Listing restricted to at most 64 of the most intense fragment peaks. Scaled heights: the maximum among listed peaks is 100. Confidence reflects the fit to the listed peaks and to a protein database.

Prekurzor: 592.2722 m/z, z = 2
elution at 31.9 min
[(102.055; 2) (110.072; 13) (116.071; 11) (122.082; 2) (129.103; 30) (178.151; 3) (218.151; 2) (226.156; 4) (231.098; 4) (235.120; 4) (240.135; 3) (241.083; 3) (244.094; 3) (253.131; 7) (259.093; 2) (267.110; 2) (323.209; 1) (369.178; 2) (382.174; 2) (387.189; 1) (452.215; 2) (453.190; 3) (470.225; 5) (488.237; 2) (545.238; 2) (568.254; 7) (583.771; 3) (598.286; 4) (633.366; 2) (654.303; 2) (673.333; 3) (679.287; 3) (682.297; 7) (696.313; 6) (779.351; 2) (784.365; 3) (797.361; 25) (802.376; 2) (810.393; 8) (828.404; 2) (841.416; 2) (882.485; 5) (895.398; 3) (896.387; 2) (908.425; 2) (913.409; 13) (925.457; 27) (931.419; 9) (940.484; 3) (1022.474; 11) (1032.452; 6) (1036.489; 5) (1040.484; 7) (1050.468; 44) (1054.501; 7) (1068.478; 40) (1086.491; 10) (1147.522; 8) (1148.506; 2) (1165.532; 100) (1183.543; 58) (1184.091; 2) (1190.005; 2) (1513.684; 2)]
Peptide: EEKTQWEHP
Estimated probability: 0.99
Close rivals: none in contention
Molecular formula: C52H74N14O18; Calculated monoisotopic mass: 1182.5306 Da; Error: -0.6 ppm; Explained intensity: 58%; Backbone bonds with an ion: 8 of 8; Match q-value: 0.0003; Protein's organism: Homo sapiens; Observed mass: 1182.530 Da; Residues whose order the peaks leave open: none
Labelled peaks: 116.071 y1 | 253.131 y2 | 382.174 y3 | 568.254 y4 | 696.313 y5 | 797.361 y6 | 925.457 y7 | 1054.501 y8 | 259.093 b2 | 387.189 b3 | 488.237 b4 | 802.376 b6 | 931.419 b7 | 1068.478 b8 | 235.120 y2-H2O | 679.287 y5-NH3 | 779.351 y6-H2O | 908.425 y7-NH3 | 1036.489 y8-H2O | 241.083 b2-H2O | 369.178 b3-H2O | 470.225 b4-H2O | 598.286 b5-H2O | 784.365 b6-H2O | 913.409 b7-H2O | 1050.468 b8-H2O | 102.055 a1 | 231.098 a2 | 1040.484 a8 | 1183.543 parent | 267.110 int. EH | 453.190 int. WEH | 545.238 int. TQWE | 110.072 imm H

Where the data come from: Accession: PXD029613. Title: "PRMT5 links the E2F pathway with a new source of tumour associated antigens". Organism of origin: Homo sapiens. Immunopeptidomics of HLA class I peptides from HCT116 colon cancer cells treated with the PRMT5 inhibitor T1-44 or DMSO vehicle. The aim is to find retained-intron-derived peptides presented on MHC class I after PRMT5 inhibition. The samples were not digested with a protease. Data acquired on Orbitrap Fusion Lumos.